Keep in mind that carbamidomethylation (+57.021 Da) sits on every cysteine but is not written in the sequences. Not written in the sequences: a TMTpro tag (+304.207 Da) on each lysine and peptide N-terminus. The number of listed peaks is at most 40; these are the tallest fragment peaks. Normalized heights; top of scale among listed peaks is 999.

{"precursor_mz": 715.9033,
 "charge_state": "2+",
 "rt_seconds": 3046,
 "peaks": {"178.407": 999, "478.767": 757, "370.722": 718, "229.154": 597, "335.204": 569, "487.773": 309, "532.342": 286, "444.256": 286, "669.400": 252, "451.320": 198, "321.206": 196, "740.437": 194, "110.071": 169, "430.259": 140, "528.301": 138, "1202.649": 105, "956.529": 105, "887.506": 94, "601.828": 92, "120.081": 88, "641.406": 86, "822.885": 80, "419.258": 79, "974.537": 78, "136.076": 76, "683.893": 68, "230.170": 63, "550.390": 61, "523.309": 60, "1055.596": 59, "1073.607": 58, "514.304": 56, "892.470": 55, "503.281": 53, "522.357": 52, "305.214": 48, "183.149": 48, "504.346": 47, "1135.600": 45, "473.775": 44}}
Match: NLHAFSVEPL (very strong)
Theoretical neutral mass: 1429.7890 Da
Precursor error: +2.1 ppm
Matched intensity: 52%
Bonds covered: 8 of 9
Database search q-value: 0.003
Source protein: Procollagen galactosyltransferase 1 (COLGALT1, Q8NBJ5)
Taxon: Homo sapiens
Neutral mass: 1429.792 Da
Order taken from the database: P9-L10
Fragment ions:
mz,ion
110.071,imm. H
120.081,imm. F
229.154,y2
305.214,cleaved tag
419.258,b1
444.256,b5++
478.767,b6-H2O++
487.773,b6++
504.346,a2
528.301,b7-H2O++
532.342,b2
601.828,b8++
641.406,a3
669.400,b3
740.437,b4
887.506,b5
956.529,b6-H2O
974.537,b6
1055.596,b7-H2O
1073.607,b7
1202.649,b8

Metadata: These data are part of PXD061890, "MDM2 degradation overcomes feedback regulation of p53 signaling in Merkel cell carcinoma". Organism: Homo sapiens. Digestion enzyme: trypsin. MS instrument: Orbitrap Fusion Lumos | fragmentation: HCD.